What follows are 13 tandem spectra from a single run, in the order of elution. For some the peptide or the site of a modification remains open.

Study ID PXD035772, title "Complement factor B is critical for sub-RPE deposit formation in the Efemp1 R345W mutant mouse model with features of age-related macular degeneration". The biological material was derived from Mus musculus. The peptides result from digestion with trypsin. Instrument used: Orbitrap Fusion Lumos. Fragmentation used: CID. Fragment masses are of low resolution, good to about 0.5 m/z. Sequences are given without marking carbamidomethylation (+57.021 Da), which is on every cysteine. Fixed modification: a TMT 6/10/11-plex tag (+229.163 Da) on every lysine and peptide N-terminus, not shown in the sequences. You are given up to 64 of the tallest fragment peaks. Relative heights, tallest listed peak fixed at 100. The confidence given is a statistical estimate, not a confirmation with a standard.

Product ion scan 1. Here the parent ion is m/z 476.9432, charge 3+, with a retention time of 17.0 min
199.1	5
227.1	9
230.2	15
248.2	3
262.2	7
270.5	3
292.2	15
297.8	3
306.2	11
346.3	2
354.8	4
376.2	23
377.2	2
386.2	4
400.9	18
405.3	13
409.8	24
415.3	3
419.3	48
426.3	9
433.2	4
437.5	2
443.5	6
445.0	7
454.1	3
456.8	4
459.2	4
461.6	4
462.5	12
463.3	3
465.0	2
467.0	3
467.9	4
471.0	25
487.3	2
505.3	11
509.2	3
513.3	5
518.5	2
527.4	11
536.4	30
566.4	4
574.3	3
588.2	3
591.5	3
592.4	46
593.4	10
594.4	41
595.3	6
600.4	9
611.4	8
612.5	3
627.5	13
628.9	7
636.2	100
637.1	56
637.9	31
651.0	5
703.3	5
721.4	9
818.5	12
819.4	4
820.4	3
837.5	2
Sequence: RGPAPESEK (prob. 99%)
Calculated mass: 1427.8138 Da | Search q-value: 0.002 | Species: Mus musculus
Fragment assignments: b4++ 306.2, b5++ 354.8, y1 376.2, y1 isotope 377.2, b1 386.2, y5-H2O++ 400.9, y5++ 409.8, a2 415.3, b6++ 419.3, b2-NH3 426.3, prec-H2O+++ 471.0, y2-H2O 487.3, y2 505.3, b8++ 527.4, y3-H2O 574.3, y3 592.4, y3 isotope 593.4, b4 611.4, b4 isotope 612.5, y4 721.4, y5 818.5, y5 isotope 819.4, b6 837.5

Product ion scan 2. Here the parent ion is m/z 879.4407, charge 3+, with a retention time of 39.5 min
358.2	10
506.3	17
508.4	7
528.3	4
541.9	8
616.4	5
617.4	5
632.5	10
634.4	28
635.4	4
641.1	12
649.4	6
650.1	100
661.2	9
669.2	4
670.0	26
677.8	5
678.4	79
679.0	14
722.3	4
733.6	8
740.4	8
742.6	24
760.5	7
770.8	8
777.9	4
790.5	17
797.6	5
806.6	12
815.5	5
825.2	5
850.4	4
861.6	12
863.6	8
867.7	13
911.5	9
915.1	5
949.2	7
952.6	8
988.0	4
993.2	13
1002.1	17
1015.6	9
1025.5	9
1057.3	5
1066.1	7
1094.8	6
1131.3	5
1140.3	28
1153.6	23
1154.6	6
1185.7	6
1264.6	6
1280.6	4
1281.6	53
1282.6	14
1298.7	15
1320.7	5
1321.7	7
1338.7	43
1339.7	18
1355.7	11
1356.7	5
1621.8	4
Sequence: no peptide assigned

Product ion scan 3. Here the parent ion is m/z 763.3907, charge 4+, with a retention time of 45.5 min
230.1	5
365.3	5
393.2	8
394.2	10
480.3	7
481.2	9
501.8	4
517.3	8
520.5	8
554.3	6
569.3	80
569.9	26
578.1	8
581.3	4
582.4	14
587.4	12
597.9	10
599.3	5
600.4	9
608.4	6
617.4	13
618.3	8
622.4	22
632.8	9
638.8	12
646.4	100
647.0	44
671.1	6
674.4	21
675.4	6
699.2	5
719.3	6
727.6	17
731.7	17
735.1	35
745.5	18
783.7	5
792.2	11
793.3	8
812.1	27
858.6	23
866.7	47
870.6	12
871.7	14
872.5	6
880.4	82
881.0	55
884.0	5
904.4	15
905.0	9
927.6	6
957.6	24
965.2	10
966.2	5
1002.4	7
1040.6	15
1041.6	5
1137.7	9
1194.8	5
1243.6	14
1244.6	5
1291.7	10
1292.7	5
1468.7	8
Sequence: GDRGENGSP[Oxidation]GAPGAPGHPGPP[Oxidation]GPVGPSGK (prob. 70%) or anything else (prob. 30%)
Fragment assignments: b8++ 501.8, y3 520.5, y10++ 569.3, y11++ 597.9, y4-NH3 600.4, y4 617.4, b11++ 622.4, b19+++ 638.8, y20+++ or y12++ 646.4, y5 674.4, y5 isotope 675.4, b14++ 735.1, y15++ 792.2, b16++ 812.1, b6 858.6, y7 870.6, b17-H2O++ 871.7, b17++ 880.4, y27+++ 884.0, y18++ 904.4, y8 927.6, b19++ 957.6, b8 1002.4, y9 1040.6, y9 isotope 1041.6, y10 1137.7, y11 1194.8, b11 1243.6, b11 isotope 1244.6, y12 1291.7, y12 isotope 1292.7, b14 1468.7

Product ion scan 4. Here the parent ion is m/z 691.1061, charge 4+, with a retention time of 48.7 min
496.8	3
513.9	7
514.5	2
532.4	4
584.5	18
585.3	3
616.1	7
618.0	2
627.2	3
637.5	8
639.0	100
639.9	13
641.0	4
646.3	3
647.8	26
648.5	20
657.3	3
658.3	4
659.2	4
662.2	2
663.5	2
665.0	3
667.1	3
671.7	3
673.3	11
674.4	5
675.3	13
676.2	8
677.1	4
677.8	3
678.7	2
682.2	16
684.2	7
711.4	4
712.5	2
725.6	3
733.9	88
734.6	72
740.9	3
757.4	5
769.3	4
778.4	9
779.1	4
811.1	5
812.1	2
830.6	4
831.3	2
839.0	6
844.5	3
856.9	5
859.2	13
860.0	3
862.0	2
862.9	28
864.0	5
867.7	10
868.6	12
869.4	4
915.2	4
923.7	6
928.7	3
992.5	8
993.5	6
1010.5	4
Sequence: GSTGPAGIRGPN[Deamidated]GDAGRPGEPGLMGPR (prob. 90%)
Calculated mass: 2760.3928 Da | Species: Mus musculus
Fragment assignments: b4 532.4, y13-H2O++ 639.0, y13++ 647.8, y15++ 733.9, b14++ 734.6, b7 757.4, b17-H2O++ 867.7, y18++ 868.6, y10-H2O 992.5, y10 1010.5

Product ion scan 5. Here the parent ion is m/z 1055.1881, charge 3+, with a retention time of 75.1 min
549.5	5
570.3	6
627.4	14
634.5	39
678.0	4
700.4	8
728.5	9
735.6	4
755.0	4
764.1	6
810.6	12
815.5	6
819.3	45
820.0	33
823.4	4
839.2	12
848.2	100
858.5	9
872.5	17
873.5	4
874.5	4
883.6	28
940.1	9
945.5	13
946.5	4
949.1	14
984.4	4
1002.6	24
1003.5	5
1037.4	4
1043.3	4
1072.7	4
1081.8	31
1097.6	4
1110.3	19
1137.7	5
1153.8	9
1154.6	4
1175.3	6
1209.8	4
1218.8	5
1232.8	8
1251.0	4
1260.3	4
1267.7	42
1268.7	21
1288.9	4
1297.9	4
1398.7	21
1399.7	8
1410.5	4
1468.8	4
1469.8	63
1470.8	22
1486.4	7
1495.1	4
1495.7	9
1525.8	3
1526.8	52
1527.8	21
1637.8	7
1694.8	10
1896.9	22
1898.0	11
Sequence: GPTGSAGTSGP[Oxidation]P[Oxidation]GLAGP[Oxidation]P[Oxidation]GSP[Oxidation]GPQGSTGPQGIR (prob. 70%) or anything else (prob. 30%)
Fragment assignments: y11++ 549.5, y5 570.3, y6 627.4, y13++ 634.5, y14++ 678.0, b6 700.4, y7 728.5, b16-H2O++ 755.0, b16++ 764.1, y17-H2O++ 810.6, y8 815.5, y17++ 819.3, y18-H2O++ 839.2, y18++ 848.2, b8 858.5, y9 872.5, y9 isotope 873.5, y19++ 883.6, y20++ or b20-H2O++ 940.1, b9 945.5, b9 isotope 946.5, b20++ 949.1, b10-H2O 984.4, b10 1002.6, b10 isotope 1003.5, y23-H2O++ 1072.7, y23++ 1081.8, y24++ 1110.3, y25++ 1153.8, b25++ 1175.3, b26-H2O++ 1209.8, b26++ 1218.8, y27++ 1232.8, y13 1267.7, y13 isotope 1268.7, b28-H2O++ 1288.9, b28++ 1297.9, b14 1398.7, b14 isotope 1399.7, b30++ 1410.5, b15 1469.8, b15 isotope 1470.8, b32-H2O++ 1486.4, b32++ 1495.7, b16 1526.8, b16 isotope 1527.8, y17 1637.8, y18 1694.8, b20 1896.9, b20 isotope 1898.0

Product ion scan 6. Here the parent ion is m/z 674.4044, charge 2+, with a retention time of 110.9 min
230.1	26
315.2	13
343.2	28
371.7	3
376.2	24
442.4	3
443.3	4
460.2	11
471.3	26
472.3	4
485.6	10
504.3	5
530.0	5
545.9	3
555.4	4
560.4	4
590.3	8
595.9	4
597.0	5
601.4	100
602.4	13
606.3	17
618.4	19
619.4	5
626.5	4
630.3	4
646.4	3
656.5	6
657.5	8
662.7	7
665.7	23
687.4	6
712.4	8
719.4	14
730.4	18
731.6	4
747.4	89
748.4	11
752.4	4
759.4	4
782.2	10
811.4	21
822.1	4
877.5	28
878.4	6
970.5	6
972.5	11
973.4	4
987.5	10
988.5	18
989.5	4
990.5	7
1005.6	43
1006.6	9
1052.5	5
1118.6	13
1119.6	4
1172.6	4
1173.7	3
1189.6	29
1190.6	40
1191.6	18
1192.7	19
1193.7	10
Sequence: IQFEPQK (prob. 99%)
Calculated mass: 1346.7964 Da | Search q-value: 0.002 | Species: Mus musculus
Fragment assignments: a1 315.2, b1 343.2, y1 376.2, a2 443.3, b2 471.3, b2 isotope 472.3, y2 504.3, a3 590.3, y3 601.4, y3 isotope 602.4, b3 618.4, b3 isotope 619.4, prec-H2O++ 665.7, y4-H2O 712.4, a4 719.4, y4 730.4, y4 isotope 731.6, b4 747.4, b4 isotope 748.4, y5 877.5, y5 isotope 878.4, b6 972.5, b6 isotope 973.4, y6-H2O 987.5, y6-NH3 988.5, y6-NH3 isotope 989.5, y6 1005.6, y6 isotope 1006.6

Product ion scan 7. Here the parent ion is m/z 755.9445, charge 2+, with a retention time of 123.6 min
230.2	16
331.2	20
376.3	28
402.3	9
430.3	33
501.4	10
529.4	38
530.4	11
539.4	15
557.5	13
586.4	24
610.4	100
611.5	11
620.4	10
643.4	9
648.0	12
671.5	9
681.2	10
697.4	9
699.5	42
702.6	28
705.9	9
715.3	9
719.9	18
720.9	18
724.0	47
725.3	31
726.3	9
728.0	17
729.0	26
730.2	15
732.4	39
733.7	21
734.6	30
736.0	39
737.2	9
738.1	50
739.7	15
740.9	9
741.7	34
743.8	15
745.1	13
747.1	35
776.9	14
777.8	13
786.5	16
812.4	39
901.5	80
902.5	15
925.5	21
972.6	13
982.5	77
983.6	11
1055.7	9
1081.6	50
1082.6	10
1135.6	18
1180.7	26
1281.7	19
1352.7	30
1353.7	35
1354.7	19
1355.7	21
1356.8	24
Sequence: TVVGLSDAYK (prob. 99%)
Calculated mass: 1509.8808 Da | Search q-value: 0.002 | Species: Mus musculus
Fragment assignments: b1 331.2, y1 376.3, a2 402.3, b2 430.3, a3 501.4, b3 529.4, b3 isotope 530.4, y2 539.4, b4 586.4, y3 610.4, y3 isotope 611.5, a5 671.5, b5 699.5, y4 725.3, y4 isotope 726.3, prec-H2O++ 747.1, b6 786.5, y5 812.4, b7 901.5, b7 isotope 902.5, y6 925.5, b8 972.6, y7 982.5, y7 isotope 983.6, y8 1081.6, y8 isotope 1082.6, b9 1135.6, y9 1180.7

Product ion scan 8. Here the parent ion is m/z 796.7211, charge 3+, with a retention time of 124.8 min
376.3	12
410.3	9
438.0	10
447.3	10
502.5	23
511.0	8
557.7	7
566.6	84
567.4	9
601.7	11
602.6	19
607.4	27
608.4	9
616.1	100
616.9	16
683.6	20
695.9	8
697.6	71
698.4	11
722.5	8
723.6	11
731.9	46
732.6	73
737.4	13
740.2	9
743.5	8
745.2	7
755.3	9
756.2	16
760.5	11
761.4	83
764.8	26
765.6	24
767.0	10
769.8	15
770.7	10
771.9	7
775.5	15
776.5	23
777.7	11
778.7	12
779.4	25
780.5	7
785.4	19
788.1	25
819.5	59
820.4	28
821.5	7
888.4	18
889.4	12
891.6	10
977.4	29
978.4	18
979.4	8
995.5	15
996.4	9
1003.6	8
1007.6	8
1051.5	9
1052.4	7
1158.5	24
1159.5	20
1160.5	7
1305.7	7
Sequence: FVFHNEQVYCP[Oxidation]DCAK (prob. 50%) or anything else (prob. 50%)
Fragment assignments: y1 376.3, b5++ 438.0, y2 447.3, b6++ 502.5, b7++ 566.6, y3 607.4, y3 isotope 608.4, b8++ 616.1, b9++ 697.6, y4 722.5, b4 760.5, b12++ 891.6, y6-H2O 977.4, y6-H2O isotope 978.4, y6 995.5, y6 isotope 996.4, b6 1003.6, y7 1158.5, y7 isotope 1159.5

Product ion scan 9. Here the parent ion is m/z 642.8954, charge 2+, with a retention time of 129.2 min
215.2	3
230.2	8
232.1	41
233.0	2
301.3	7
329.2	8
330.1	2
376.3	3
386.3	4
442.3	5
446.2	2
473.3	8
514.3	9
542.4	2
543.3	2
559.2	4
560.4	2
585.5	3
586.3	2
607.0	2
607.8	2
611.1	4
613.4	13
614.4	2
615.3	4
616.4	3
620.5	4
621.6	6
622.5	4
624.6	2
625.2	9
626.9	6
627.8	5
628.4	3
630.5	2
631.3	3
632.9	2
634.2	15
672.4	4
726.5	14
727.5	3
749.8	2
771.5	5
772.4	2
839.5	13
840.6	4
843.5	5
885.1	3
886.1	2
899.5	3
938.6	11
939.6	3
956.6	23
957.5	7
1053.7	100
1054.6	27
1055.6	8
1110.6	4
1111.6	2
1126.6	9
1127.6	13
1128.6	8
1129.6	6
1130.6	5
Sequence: VGQVLLVDGR (prob. 99%)
Calculated mass: 1283.7764 Da | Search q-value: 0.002 | Species: Mus musculus
Fragment assignments: y2-NH3 215.2, y2 232.1, a1 301.3, b1 329.2, b2 386.3, y4 446.2, b3 514.3, y5-NH3 542.4, y5 559.2, a4 585.5, b4 613.4, b4 isotope 614.4, prec-H2O++ 634.2, y6 672.4, b5 726.5, b5 isotope 727.5, y7 771.5, y7 isotope 772.4, b6 839.5, b6 isotope 840.6, y8 899.5, b7 938.6, y9 956.6, y9 isotope 957.5, b8 1053.7, b8 isotope 1054.6, b9 1110.6, b9 isotope 1111.6

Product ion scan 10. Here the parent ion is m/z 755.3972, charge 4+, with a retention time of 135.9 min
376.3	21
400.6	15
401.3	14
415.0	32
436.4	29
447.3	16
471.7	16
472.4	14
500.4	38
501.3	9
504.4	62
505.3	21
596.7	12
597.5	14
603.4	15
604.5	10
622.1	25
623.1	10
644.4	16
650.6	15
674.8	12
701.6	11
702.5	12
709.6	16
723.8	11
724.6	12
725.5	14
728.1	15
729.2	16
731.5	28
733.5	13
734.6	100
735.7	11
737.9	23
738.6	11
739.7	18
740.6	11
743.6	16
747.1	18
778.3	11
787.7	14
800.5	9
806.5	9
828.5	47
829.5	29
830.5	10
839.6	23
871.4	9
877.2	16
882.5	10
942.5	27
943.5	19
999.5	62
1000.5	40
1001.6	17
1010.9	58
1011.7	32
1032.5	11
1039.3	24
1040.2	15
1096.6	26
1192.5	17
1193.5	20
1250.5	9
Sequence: GNDGAVGAAGPP[Oxidation]GPTGPTGPP[Oxidation]GFPGAVGAK (prob. 35%) or GNDGAVGAAGPPGPTGP[Oxidation]TGPP[Oxidation]GFPGAVGAK (prob. 15%) or GNDGAVGAAGPPGP[Oxidation]TGPTGPP[Oxidation]GFPGAVGAK (prob. 10%) or anything else (prob. 40%)
The fragments leave the site open.
Fragment assignments under the best match: y1 376.3, b2 401.3, y7++ 415.0, y2 447.3, b10++ 500.4, y3 504.4, y3 isotope 505.3, y4 603.4, b5 644.4, y6 731.5, b7 800.5, y7 828.5, y7 isotope 829.5, b8 871.4, y17++ 877.2, b9 942.5, b9 isotope 943.5, b10 999.5, b10 isotope 1000.5, y20++ 1010.9, y9 1032.5, y21++ 1039.3

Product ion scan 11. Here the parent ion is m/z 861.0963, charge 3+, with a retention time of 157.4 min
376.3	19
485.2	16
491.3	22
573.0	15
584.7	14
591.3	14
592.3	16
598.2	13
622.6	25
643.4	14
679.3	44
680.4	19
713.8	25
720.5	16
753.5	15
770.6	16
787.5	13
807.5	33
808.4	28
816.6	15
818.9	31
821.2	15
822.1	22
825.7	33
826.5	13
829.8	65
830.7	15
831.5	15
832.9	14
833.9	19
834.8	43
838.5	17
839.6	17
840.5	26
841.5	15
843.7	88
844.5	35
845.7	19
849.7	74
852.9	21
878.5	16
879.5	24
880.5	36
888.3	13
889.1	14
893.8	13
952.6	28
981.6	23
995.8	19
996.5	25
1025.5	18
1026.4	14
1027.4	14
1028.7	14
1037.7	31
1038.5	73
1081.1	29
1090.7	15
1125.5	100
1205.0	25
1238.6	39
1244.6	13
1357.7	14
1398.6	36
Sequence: GW[Trp->Kynurenin]ETDGPPAVLSIM[Oxidation]AQSTSTQR (prob. 35%) or anything else (prob. 65%)
Fragment assignments: y4 491.3, y5 592.3, y6 679.3, y6 isotope 680.4, y7 807.5, b14++ 852.9, y8 878.5, b6 879.5, y17++ 880.5, b15++ 888.3, b17++ 995.8, y9 1025.5, y9 isotope 1026.4

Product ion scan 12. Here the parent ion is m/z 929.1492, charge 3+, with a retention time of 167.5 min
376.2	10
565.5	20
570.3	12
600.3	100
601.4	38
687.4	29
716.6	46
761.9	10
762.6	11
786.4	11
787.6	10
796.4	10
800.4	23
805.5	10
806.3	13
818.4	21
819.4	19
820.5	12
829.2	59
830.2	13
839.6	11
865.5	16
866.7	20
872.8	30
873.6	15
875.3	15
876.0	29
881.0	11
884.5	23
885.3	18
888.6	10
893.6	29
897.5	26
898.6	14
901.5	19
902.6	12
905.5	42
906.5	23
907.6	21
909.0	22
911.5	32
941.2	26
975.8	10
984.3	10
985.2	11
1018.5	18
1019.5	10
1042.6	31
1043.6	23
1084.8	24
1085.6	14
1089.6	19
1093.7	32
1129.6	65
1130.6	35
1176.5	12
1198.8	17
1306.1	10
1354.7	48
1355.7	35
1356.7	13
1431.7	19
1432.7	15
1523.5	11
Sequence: IVSAGEQQSPQPASSALSW[Dioxidation]PITGGR (prob. 40%) or anything else (prob. 60%)
Fragment assignments: y6 or b4 600.3, y14++ 716.6, b13++ 761.9, b6 786.4, y7-H2O 800.4, b14++ 805.5, y7 818.4, y16++ 829.2, b16++ 884.5, b7-NH3 897.5, b7-NH3 isotope 898.6, y8 905.5, y8 isotope 906.5, b17++ 941.2, y9 1018.5, y9 isotope 1019.5, b8 1042.6, b8 isotope 1043.6, y10 1089.6, y21++ or b19++ 1093.7, b9 1129.6, b9 isotope 1130.6, y11 1176.5, b21++ 1198.8, b24++ 1306.1, b11 1354.7, b11 isotope 1355.7, y14 1431.7, y14 isotope 1432.7

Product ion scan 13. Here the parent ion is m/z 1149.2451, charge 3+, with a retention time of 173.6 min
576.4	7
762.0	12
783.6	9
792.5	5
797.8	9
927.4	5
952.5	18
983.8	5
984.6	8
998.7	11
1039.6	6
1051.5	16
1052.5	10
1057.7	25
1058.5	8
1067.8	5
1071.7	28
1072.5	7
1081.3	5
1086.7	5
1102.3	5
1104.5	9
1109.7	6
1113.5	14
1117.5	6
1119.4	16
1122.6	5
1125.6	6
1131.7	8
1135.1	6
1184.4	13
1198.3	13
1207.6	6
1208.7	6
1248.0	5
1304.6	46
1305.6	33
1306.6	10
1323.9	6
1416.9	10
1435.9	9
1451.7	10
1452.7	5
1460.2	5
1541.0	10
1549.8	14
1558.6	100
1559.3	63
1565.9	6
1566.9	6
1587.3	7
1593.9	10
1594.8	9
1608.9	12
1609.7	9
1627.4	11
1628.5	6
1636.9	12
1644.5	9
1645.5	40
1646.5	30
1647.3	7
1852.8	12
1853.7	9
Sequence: TP[Oxidation]GLSVRPVPLCAPGSCFPGVVCSETATGAR (prob. 35%) or anything else (prob. 65%)
Fragment assignments: y6 576.4, b12++ 762.0, y8 792.5, y9 952.5, y10 1051.5, y10 isotope 1052.5, b18++ 1071.7, b21++ 1198.3, y12 1207.6, y13 1304.6, y13 isotope 1305.6, y25++ 1323.9, y27++ 1416.9, b25++ 1435.9, y14 1451.7, y14 isotope 1452.7, y30++ 1558.6, a13 1565.9, b13 1593.9, b13 isotope 1594.8, b30-H2O++ 1627.4, y18 1852.8, y18 isotope 1853.7